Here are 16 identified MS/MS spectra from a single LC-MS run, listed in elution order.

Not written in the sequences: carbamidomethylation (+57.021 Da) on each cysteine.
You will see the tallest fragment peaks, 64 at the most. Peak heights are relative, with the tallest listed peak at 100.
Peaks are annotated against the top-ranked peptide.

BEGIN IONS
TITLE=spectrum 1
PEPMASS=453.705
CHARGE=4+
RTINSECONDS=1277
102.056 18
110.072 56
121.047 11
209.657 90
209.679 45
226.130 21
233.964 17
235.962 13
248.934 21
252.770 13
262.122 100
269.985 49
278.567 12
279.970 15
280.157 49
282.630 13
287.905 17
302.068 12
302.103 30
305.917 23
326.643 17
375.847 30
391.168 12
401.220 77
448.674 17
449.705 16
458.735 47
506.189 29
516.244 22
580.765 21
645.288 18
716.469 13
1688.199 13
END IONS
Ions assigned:
102.056,imm E
110.072,imm H
262.122,b_4(2+)
280.157,y_4(2+)
326.643,b_5(2+)
391.168,b_6(2+)
401.220,y_6(2+)
448.674,b_7(2+)
458.735,y_7(2+)
506.189,b_8(2+)
516.244,y_8(2+)
580.765,y_9(2+)
645.288,y_10(2+)
Match: HRNDEEDDLENNRR (confidence 90%)

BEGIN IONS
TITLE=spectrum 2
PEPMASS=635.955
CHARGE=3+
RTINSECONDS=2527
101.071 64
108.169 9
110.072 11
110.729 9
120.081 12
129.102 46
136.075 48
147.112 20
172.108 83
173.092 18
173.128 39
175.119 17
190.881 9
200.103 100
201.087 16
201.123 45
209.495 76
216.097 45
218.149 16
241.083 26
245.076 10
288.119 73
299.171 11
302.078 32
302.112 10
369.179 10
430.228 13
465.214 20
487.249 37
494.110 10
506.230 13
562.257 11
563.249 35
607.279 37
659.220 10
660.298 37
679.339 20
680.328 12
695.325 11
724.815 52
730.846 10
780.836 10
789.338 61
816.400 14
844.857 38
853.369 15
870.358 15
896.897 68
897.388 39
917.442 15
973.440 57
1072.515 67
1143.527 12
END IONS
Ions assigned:
101.071,imm Q
110.072,imm H
129.102,y_1-H2O
147.112,y_1
173.128,a_2
201.123,b_2
218.149,y_2
465.214,y_4
660.298,y_12(2+)
679.339,y_6
724.815,y_13(2+)
780.836,y_14-NH3(2+)
789.338,b_7
816.400,y_7
844.857,b_15(2+)
853.369,y_15(2+)
896.897,y_16(2+)
917.442,y_8
Match: ISQEESDEATHTLSCAK (confidence 99%)

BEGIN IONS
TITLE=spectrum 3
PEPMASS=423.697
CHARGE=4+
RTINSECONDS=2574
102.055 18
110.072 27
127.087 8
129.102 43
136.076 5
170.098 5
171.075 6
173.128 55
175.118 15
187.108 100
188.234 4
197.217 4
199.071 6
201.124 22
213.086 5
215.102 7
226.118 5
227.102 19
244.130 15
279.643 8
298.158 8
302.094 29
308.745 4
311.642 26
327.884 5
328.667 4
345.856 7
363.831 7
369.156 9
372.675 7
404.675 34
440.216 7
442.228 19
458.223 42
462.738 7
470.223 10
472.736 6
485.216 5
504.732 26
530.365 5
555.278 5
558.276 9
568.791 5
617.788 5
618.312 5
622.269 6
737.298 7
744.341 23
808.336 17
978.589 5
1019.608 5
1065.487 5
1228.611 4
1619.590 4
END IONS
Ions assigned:
102.055,imm E
110.072,imm H
136.076,imm Y
173.128,SI-CO internal
175.118,y_1
187.108,a_2
201.124,SI internal
213.086,DP internal
215.102,b_2
227.102,PE internal
244.130,KD internal
279.643,y_4-CH4SO(2+)
311.642,y_4(2+)
369.156,y_5(2+)
372.675,y_6-CH4SO(2+)
404.675,y_6(2+)
440.216,b_4-H2O
458.223,b_4
470.223,KDPE internal
485.216,y_3
504.732,y_8(2+)
555.278,b_5
558.276,y_4-CH4SO
617.788,y_10(2+)
622.269,y_4
737.298,y_5
744.341,y_6-CH4SO
808.336,y_6
Match: DVKDPESIADHM[Oxidation]YR (confidence 99%)

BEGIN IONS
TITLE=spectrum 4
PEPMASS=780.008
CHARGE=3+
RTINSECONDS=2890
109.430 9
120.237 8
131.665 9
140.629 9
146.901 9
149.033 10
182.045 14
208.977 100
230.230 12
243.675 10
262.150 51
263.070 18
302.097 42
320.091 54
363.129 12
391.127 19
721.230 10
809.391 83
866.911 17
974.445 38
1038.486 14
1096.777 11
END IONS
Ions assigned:
262.150,y_2
263.070,b_2
320.091,b_3
391.127,b_4
809.391,y_16(2+)
866.911,y_17(2+)
974.445,y_19(2+)
1038.486,y_21(2+)
Match: DM[Oxidation]GASQDPSGGVSAAEKEEVDSR (confidence 90%)

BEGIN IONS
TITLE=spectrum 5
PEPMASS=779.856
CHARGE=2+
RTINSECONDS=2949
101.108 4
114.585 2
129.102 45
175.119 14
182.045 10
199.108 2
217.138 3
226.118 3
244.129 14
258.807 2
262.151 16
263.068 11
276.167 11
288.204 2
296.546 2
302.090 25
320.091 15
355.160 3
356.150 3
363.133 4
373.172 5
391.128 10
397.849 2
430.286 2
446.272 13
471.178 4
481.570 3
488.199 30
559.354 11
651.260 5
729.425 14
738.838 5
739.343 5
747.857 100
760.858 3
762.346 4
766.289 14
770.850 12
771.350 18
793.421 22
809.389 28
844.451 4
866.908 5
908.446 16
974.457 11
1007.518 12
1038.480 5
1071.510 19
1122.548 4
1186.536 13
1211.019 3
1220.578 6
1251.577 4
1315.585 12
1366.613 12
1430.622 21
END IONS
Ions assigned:
101.108,a_1
175.119,y_1
226.118,b_2-H2O
244.129,b_2
276.167,y_2
355.160,b_3-H2O
356.150,b_3-NH3
373.172,b_3
446.272,y_4
471.178,b_4-NH3
488.199,b_4
559.354,y_5
651.260,b_5
729.425,y_7-CH4SO
747.857,precursor-CH4SO(2+)
766.289,b_6
770.850,precursor-H2O(2+)
771.350,precursor-NH3(2+)
793.421,y_7
844.451,y_8-CH4SO
908.446,y_8
1007.518,y_9-CH4SO
1071.510,y_9
1122.548,y_10-CH4SO
1186.536,y_10
1251.577,y_11-CH4SO
1315.585,y_11
1366.613,y_12-CH4SO
1430.622,y_12
Match: KDEDYDSM[Oxidation]LGITR (confidence 99%)

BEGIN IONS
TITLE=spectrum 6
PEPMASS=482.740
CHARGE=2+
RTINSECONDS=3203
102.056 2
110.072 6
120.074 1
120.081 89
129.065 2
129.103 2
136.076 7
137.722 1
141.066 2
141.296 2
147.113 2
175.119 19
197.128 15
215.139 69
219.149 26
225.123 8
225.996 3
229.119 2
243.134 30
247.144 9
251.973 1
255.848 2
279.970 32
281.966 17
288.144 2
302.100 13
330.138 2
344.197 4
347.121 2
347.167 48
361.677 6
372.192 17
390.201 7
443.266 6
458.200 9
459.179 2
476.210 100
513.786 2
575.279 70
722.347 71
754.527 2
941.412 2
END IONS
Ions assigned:
102.056,a_1
120.081,imm F
175.119,y_1
215.139,a_2
219.149,FV-CO internal
225.123,b_2-H2O
229.119,VE internal
243.134,b_2
247.144,FV internal
288.144,y_5(2+)
302.100,EGD internal
330.138,y_3-NH3
347.167,y_3
361.677,y_6(2+)
372.192,b_3-H2O
390.201,b_3
458.200,y_4-H2O
476.210,y_4
575.279,y_5
722.347,y_6
Match: ELFVEGDR (confidence 99%)

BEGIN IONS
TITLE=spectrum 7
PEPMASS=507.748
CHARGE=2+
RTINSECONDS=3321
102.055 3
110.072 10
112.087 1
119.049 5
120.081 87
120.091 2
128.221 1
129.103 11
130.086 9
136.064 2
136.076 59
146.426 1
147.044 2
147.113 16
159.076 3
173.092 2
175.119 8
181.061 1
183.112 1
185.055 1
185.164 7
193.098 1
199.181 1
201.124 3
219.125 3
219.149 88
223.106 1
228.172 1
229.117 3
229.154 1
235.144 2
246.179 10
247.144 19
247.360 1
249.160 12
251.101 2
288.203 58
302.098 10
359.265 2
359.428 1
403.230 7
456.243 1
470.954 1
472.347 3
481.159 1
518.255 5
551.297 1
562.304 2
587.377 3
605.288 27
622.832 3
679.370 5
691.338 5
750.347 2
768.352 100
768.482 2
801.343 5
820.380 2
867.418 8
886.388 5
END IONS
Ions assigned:
112.087,imm R-NH3
120.081,imm F
136.076,imm Y
175.119,y_1
201.124,DI-CO internal
219.149,a_2
223.106,YS-CO internal
229.117,DI internal
247.144,b_2
251.101,YS internal
288.203,y_2
403.230,y_3
481.159,YSDD internal
518.255,y_4
605.288,y_5
750.347,y_6-H2O
768.352,y_6
867.418,y_7
Match: FVYSDDIR (confidence 99%)

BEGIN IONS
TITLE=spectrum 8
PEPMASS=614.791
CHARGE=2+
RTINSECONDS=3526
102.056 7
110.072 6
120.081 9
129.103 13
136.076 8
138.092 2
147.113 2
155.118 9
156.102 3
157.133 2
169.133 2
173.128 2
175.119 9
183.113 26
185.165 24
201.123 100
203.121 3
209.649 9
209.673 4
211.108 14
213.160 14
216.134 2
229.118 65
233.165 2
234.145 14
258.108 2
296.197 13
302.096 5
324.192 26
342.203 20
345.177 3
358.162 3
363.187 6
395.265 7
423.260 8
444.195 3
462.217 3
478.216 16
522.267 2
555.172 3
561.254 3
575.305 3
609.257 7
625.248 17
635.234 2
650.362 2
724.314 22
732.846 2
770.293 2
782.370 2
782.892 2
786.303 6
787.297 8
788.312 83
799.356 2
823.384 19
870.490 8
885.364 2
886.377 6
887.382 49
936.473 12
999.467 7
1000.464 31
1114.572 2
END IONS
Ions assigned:
102.056,a_1
129.103,y_1-H2O
136.076,imm Y
147.113,y_1
185.165,VI-CO internal
201.123,a_2
211.108,b_2-H2O
213.160,VI internal
216.134,y_2-H2O
229.118,b_2
234.145,y_2
324.192,b_3-H2O
342.203,b_3
345.177,y_3-H2O
363.187,y_3
423.260,b_4-H2O
444.195,y_7(2+)
478.216,y_4
555.172,YM[Oxidation]DE internal
561.254,y_5-CH4SO
625.248,y_5
724.314,y_6-CH4SO
788.312,y_6
823.384,y_7-CH4SO
887.382,y_7
1000.464,y_8
Match: EVIVYM[Oxidation]DESK (confidence 99%)

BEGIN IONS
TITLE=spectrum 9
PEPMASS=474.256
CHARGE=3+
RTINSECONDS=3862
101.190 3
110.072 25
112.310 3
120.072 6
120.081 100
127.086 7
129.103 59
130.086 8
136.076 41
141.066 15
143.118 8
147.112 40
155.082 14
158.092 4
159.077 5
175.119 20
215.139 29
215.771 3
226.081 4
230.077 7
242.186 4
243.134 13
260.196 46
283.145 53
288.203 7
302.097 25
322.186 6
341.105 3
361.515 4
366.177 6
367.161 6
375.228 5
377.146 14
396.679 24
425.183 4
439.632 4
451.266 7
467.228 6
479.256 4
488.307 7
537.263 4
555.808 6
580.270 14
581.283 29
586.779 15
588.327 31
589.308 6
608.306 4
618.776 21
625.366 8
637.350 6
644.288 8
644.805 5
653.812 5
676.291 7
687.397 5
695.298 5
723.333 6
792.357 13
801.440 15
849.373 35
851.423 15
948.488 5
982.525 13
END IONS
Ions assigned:
110.072,imm H
120.081,imm F
129.103,y_1-H2O
130.086,y_1-NH3
136.076,imm Y
147.112,y_1
215.139,EI-CO internal
242.186,y_2-H2O
243.134,EI internal
260.196,y_2
283.145,a_2
366.177,HLD internal
375.228,y_3
467.228,b_7(2+)
488.307,y_4
555.808,y_9(2+)
581.283,b_9(2+)
625.366,y_5
637.350,y_10(2+)
982.525,y_8
Match: FYKDEIHLDLK (confidence 99%)

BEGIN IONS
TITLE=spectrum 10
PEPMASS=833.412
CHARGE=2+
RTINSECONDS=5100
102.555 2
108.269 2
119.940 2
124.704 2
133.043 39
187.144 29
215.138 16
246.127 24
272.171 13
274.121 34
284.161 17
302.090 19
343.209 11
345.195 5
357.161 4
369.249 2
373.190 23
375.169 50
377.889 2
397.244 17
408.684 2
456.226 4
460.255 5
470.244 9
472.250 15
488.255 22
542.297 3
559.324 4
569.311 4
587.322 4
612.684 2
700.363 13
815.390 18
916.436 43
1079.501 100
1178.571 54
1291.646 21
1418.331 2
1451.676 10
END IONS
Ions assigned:
133.043,imm C(cam)
187.144,a_2
215.138,b_2
246.127,LC-CO internal
272.171,y_2
274.121,LC internal
343.209,y_3
357.161,b_3-H2O
373.190,CLV internal
375.169,b_3
470.244,b_4-H2O
472.250,y_4
488.255,b_4
559.324,a_5
569.311,b_5-H2O
587.322,b_5
700.363,y_6
815.390,y_7
916.436,y_8
1079.501,y_9
1178.571,y_10
1291.646,y_11
1451.676,y_12
Match: TLCLVYTDLDEAPR (confidence 99%)

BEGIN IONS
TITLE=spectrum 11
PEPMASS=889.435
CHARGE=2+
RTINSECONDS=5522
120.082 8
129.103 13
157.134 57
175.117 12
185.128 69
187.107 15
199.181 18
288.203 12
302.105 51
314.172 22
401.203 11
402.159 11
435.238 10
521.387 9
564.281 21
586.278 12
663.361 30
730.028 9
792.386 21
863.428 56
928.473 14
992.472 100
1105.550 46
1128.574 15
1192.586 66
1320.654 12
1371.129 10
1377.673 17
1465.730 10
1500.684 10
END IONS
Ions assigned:
157.134,a_2
175.117,y_1
185.128,b_2
288.203,y_2
314.172,b_3
401.203,b_4
402.159,ESGQ internal
435.238,y_3
564.281,y_4
586.278,b_6
663.361,y_5
792.386,y_6
863.428,y_7
928.473,y_8-CH4SO
992.472,y_8
1105.550,y_9
1192.586,y_10
1320.654,y_11
1377.673,y_12
Match: ALESGQSIEAEVEM[Oxidation]LR (confidence 99%)

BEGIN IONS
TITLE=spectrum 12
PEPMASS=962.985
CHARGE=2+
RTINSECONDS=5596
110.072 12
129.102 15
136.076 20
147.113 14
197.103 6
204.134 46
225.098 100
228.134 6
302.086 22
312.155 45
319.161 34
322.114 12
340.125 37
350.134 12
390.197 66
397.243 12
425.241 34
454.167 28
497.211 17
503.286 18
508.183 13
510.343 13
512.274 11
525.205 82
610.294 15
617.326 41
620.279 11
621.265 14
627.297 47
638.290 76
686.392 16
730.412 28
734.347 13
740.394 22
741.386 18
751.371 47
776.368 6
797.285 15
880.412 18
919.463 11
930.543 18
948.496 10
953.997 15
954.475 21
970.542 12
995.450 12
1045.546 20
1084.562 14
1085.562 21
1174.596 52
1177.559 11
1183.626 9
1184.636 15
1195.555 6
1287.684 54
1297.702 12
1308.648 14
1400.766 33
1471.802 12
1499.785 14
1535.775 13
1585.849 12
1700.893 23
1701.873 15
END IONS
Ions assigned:
110.072,imm H
129.102,y_1-H2O
147.113,y_1
197.103,a_2
204.134,y_2
225.098,b_2
228.134,IN internal
319.161,y_3
322.114,b_3-H2O
340.125,b_3
390.197,y_4
454.167,b_4
497.211,a_5
503.286,y_5
508.183,b_5-NH3
525.205,b_5
610.294,a_6
617.326,y_6
620.279,b_6-H2O
621.265,b_6-NH3
638.290,b_6
730.412,y_7
734.347,b_7-NH3
751.371,b_7
880.412,b_8
919.463,y_17(2+)
930.543,y_9
953.997,precursor-H2O(2+)
954.475,precursor-NH3(2+)
995.450,b_9
1045.546,y_10
1174.596,y_11
1177.559,b_11-H2O
1195.555,b_11
1287.684,y_12
1308.648,b_12
1400.766,y_13
1471.802,y_14
1535.775,b_14
1585.849,y_15
1700.893,y_16
Match: SHDNALIEDSIINIADGK (confidence 99%)

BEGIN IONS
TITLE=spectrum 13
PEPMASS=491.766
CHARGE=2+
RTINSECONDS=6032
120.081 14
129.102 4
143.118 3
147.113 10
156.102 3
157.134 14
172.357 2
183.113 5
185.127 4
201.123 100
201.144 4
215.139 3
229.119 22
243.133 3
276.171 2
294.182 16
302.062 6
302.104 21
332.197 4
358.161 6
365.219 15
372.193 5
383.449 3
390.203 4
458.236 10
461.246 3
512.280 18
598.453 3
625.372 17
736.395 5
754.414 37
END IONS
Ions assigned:
120.081,imm F
129.102,y_1-H2O
147.113,y_1
201.123,a_2
215.139,LE-CO internal
229.119,b_2
243.133,LE internal
276.171,y_2-H2O
294.182,y_2
332.197,LFA internal
358.161,b_3
365.219,y_3
372.193,ELF-H2O internal
390.203,ELF internal
625.372,y_5
754.414,y_6
Match: DLELFAFK (confidence 99%)

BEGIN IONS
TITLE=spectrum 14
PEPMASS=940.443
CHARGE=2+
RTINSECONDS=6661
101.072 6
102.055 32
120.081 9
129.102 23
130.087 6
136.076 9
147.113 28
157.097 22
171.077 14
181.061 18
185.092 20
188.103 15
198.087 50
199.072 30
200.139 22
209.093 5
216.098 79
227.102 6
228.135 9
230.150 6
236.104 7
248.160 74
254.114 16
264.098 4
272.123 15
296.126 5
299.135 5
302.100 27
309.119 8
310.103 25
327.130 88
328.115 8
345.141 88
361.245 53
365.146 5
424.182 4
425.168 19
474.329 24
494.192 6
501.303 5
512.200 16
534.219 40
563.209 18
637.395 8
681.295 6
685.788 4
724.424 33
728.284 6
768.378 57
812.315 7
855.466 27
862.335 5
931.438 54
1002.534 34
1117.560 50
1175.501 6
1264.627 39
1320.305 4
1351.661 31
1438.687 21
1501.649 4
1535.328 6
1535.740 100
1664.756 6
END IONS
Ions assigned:
101.072,a_1
102.055,imm E
120.081,imm F
129.102,y_1-H2O
130.087,y_1-NH3
136.076,imm Y
147.113,y_1
157.097,PS-CO internal
185.092,PS internal
188.103,a_2
198.087,b_2-H2O
199.072,b_2-NH3
209.093,EP-H2O internal
216.098,b_2
227.102,EP internal
230.150,y_2-H2O
248.160,y_2
254.114,PSS-H2O internal
272.123,PSS internal
327.130,b_3-H2O
328.115,b_3-NH3
345.141,b_3
361.245,y_3
424.182,b_4-H2O
425.168,b_4-NH3
474.329,y_4
512.200,b_5-NH3
534.219,PSSFD internal
637.395,y_5
724.424,y_6
768.378,y_13(2+)
855.466,y_7
931.438,precursor-H2O(2+)
1002.534,y_8
1117.560,y_9
1264.627,y_10
1351.661,y_11
1438.687,y_12
1535.740,y_13
Match: QSEPSSFDFMSYIITK (confidence 99%)

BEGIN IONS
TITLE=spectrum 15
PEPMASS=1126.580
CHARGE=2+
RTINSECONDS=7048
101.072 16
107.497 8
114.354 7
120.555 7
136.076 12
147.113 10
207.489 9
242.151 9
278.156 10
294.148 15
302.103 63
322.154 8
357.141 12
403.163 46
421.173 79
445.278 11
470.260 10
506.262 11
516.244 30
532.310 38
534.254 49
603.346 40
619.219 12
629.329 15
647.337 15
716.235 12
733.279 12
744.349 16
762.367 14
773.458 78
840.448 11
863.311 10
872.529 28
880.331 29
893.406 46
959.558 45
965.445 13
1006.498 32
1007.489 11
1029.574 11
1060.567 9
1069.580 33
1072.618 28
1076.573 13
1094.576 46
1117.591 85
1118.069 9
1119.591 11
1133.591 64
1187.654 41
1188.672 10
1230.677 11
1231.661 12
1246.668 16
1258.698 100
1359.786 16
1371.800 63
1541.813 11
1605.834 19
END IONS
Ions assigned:
101.072,imm Q
136.076,imm Y
147.113,y_1
294.148,y_2
403.163,b_3-H2O
421.173,b_3
470.260,QIID internal
506.262,a_4
516.244,b_4-H2O
534.254,b_4
629.329,b_5-H2O
647.337,b_5
744.349,b_6-H2O
762.367,b_6
893.406,b_7
1006.498,b_8
1076.573,y_9
1117.591,precursor-H2O(2+)
1118.069,precursor-NH3(2+)
1119.591,b_9
1133.591,y_10
1246.668,y_11
1605.834,y_14
Match: EYQIIDMLIGPTLKDEVM[Oxidation]K (confidence 99%)
Probably mixed in: SGETEDNFIADLSVGLASGQIK/2 at m/z 1126.06, with y_4 445.278, y_5 532.310, y_6 603.346, b_6 619.219, y_8 773.458, b_8 880.331, y_10 959.558, y_13 1258.698

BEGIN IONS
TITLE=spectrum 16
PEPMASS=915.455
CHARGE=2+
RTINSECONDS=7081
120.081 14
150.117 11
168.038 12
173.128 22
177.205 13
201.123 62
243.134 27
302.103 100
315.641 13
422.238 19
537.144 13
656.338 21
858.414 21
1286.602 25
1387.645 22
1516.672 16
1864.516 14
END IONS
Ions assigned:
120.081,imm F
173.128,a_2
201.123,b_2
243.134,IE internal
422.238,y_3
656.338,y_5
858.414,y_7
1286.602,y_11
1387.645,y_12
1516.672,y_13
Match: SIIETGELEAMSFFQK (confidence 90%)

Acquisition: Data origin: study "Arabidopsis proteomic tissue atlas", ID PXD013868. The specimen is from Arabidopsis thaliana. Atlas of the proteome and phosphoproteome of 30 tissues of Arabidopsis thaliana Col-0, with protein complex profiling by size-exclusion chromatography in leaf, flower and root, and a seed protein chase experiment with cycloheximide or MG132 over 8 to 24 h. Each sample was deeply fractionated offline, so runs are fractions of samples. Experimental condition: strain: Columbia-0; genotype: wild type. The protease used was trypsin. Note that the data were acquired on Q Exactive HF with HCD fragmentation.